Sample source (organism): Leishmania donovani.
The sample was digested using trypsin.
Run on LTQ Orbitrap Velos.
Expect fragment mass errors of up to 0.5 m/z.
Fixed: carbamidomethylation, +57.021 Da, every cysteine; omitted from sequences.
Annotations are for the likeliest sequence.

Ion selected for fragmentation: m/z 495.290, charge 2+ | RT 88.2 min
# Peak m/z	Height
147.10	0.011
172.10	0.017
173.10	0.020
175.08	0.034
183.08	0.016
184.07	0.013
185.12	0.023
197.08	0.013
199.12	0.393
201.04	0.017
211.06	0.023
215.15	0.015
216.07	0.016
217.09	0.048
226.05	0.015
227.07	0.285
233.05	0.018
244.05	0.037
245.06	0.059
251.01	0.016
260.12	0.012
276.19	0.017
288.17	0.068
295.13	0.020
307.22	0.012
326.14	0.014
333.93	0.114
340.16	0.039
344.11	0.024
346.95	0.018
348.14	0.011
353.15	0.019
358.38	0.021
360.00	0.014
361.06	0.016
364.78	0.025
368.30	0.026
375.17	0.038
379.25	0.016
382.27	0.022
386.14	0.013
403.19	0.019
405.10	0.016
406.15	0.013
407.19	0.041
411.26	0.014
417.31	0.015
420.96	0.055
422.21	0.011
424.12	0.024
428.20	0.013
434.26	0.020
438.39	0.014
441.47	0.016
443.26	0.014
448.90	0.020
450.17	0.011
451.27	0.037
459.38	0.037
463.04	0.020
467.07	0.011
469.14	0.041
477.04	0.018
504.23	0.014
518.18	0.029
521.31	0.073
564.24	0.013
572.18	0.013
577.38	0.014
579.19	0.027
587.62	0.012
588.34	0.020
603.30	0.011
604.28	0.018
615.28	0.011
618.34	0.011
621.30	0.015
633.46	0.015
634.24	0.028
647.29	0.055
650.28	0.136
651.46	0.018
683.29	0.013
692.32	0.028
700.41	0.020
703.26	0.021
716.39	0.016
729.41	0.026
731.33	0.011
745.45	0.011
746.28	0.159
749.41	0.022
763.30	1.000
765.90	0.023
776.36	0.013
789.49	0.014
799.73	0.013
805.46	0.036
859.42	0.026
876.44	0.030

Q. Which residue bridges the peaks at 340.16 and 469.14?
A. That is a gap of 128.98, so it matches glutamate (E) (residue mass 129.04).

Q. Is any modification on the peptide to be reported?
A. Modifications to report: none.

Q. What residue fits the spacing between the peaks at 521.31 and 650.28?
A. Between the peaks lies a gap of 128.97, matching glutamate (E), for which the residue mass is 129.04.

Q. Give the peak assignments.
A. y2 +PK at 244.05, y3 +Y at 407.19, y4 +N at 521.31, y5 +E at 650.28, y6 +L at 763.30, y7 +I at 876.44, b2 +LI at 227.07, b3 +L at 340.16, b4 +E at 469.14, b6 +NY at 746.28, y7-NH3 at 859.42, b4-H2O at 451.27, a2 at 199.12, y5 13C at 651.46

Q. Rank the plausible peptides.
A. LILENYPK
Posterior probability: 99%
Also possible: -